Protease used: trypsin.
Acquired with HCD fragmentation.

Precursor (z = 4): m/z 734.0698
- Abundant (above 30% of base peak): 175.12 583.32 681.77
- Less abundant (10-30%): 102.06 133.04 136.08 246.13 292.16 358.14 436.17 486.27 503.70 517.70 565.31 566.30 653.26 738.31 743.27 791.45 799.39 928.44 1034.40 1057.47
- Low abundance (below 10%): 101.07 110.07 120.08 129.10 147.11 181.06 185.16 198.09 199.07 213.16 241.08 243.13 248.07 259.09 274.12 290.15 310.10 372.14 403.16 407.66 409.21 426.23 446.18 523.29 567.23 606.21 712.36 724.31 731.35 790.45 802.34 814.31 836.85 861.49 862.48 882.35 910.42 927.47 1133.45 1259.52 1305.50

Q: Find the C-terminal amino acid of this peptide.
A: R = arginine.

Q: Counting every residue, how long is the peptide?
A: The peptide is 25 residues long.

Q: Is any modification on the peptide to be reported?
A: Yes, it is modified: carbamidomethylation on C2, carbamidomethylation on C4 and carbamidomethylation on C15.

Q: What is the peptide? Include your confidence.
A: RC[+57.0215]EC[+57.0215]HAGYVGDGLQC[+57.0215]LEESEPPVDR [high]

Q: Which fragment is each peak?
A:
101.07 → Q immonium
102.06 → E immonium
110.07 → H immonium
133.04 → C(cam) immonium
136.08 → Y immonium
175.12 → y1
241.08 → int(EE-H2O)
243.13 → int(LE)
246.13 → int(C[+57.0215]L-CO)
259.09 → int(EE)
274.12 → int(C[+57.0215]L)
290.15 → y2
292.16 → y5++
372.14 → b5++
403.16 → int(C[+57.0215]LE)
407.66 → b6++
409.21 → int(PPVD)
436.17 → b7++
446.18 → b3
486.27 → y4
517.70 → b8++
565.31 → y5-H2O
566.30 → y5-NH3
567.23 → b9++
583.32 → y5
606.21 → b4
653.26 → b11++
681.77 → b12++
712.36 → y6
738.31 → b13++
743.27 → b5
799.39 → y7
802.34 → b14++
814.31 → b6
882.35 → b15++
910.42 → y8-H2O
928.44 → y8
1034.40 → b8
1057.47 → y9
1133.45 → b9
1305.50 → b11

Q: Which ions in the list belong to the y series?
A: y1, y2, y4, y5, y6, y7, y8 and y9.